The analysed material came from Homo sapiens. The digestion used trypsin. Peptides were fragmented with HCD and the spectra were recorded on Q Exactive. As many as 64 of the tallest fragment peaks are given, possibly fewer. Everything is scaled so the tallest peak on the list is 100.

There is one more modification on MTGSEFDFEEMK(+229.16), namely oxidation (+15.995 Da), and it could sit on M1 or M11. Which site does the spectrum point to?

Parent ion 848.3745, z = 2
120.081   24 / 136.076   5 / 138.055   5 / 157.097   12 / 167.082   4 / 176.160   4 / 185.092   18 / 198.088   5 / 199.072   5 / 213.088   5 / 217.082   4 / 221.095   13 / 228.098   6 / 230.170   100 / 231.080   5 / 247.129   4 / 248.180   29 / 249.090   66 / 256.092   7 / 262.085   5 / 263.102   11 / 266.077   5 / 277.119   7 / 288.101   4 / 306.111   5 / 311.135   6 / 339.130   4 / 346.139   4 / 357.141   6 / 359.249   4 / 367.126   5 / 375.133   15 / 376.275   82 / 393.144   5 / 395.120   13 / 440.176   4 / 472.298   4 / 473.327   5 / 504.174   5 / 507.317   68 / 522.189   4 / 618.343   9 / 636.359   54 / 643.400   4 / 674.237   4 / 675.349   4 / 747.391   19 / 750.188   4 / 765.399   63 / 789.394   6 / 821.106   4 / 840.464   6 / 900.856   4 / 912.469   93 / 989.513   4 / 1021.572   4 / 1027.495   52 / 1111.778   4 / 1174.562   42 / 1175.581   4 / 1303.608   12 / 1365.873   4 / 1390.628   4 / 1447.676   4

Modification site M1, peptide M(+15.99)TGSEFDFEEMK(+229.16). When tested against b(2) at 249.090, y(2) at 507.317 and y(5) at 912.469, the placement at M1 holds and the placement at M11 does not.

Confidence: 0.99
Peak identities: y(1) at 376.275, y(2) at 507.317, y(3) at 636.359, y(4) at 765.399, y(5) at 912.469, y(6) at 1027.495, y(7) at 1174.562, y(8) at 1303.608, y(9) at 1390.628, y(10) at 1447.676, b(2) at 249.090, b(3) at 306.111, b(4) at 393.144, b(5) at 522.189, y(1)-NH3 at 359.249, y(3)-H2O at 618.343, y(4)-H2O at 747.391, b(2)-CH4SO at 185.092, b(2)-H2O at 231.080, b(3)-H2O at 288.101, b(4)-H2O at 375.133, b(5)-H2O at 504.174, a(2) at 221.095, internal SE-H2O at 199.072, internal SE at 217.082, internal FD at 263.102, internal EF at 277.119, immonium F at 120.081, whole tag at 230.170